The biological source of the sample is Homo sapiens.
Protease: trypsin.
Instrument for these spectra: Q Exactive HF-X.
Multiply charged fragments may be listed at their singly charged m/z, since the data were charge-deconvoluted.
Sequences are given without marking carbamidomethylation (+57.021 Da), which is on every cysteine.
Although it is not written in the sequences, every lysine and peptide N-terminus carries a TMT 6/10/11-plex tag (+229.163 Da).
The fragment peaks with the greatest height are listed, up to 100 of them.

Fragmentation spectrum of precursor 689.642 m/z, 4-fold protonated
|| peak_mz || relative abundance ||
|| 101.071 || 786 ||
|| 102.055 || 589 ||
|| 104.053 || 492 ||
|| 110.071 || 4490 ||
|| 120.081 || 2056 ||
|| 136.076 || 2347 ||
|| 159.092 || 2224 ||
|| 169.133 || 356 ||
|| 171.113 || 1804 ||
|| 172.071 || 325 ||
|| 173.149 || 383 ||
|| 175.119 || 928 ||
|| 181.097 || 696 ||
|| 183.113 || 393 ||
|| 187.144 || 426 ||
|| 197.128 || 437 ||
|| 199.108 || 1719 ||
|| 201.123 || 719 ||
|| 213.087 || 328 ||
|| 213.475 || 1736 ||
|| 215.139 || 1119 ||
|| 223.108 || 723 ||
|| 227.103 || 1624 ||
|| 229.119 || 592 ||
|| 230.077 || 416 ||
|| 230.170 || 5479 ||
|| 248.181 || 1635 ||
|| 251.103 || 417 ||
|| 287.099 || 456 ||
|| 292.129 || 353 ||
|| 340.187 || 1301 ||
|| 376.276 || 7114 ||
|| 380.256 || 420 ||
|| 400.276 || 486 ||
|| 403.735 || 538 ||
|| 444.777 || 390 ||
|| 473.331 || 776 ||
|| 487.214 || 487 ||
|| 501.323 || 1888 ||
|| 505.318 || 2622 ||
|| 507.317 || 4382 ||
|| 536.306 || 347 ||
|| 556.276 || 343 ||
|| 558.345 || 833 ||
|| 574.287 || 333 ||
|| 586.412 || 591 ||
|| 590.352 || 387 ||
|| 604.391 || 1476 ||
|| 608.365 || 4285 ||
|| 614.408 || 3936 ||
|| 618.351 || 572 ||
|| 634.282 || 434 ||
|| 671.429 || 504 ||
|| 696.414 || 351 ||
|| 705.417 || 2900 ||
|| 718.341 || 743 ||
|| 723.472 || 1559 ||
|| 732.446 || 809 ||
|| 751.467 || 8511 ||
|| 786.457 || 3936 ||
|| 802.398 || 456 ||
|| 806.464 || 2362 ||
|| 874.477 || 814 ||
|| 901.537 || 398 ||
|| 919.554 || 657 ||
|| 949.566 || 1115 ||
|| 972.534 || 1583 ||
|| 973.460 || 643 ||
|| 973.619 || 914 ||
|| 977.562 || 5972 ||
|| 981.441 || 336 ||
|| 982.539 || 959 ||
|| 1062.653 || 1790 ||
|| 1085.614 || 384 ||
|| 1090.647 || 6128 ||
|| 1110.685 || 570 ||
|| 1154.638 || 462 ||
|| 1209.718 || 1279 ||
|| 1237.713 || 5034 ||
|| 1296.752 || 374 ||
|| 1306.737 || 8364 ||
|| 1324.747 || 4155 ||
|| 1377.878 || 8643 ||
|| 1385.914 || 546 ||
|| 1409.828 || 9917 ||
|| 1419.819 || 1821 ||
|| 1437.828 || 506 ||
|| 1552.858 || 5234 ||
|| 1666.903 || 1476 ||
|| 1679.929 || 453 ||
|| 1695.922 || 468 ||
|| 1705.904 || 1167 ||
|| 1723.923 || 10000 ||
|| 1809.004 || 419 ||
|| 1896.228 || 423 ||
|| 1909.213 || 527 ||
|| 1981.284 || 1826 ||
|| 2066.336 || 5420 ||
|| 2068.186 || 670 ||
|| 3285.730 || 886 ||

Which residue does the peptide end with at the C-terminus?
Lysine (K).

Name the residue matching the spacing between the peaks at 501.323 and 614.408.
The two peaks differ by 113.085; this matches leucine or isoleucine (L/I), residue mass 113.084.

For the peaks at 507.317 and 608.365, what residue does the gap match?
The residue matching the gap of 101.048 is threonine (T), residue mass 101.048.

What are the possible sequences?
GITLHPELFSIDNGLLTPTMK (prob. 99%)

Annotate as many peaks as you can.
376.28 y1 +K
507.32 y2 +M
608.37 y3 +T
705.42 y4 +P
806.46 y5 +T
403.74 y5²⁺
919.55 y6 +L
400.28 b2 +GI
501.32 b3 +T
614.41 b4 +L
751.47 b5 +H
977.56 b7 +PE
1090.65 b8 +L
1237.71 b9 +F
1324.75 b10 +S
1437.83 b11 +I
1552.86 b12 +D
1666.90 b13 +N
1723.92 b14 +G
590.35 y3-H2O
901.54 y6-H2O
1306.74 b10-H2O
1419.82 b11-H2O
1705.90 b14-H2O
473.33 a3
586.41 a4
723.47 a5
949.57 a7
1062.65 a8
1209.72 a9
1296.75 a10
1409.83 a11
1695.92 a14
171.11 internal GL
172.07 internal NG
181.10 internal TP-H2O
183.11 internal SI-H2O
187.14 internal IT-CO
197.13 internal IT-H2O
199.11 internal TP
201.12 internal SI
215.14 internal IT
227.10 internal PE
229.12 internal ID
230.08 internal DN
287.10 internal DNG
340.19 internal PEL
574.29 internal PELFS
102.06 immonium E
104.05 immonium M
110.07 immonium H
120.08 immonium F
230.17 intact tag

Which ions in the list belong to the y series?
y1, y2, y3, y4, y5 and y6.

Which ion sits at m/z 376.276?
m/z 376.276 is assigned as y1, that is, the last residue (K), charge 1+.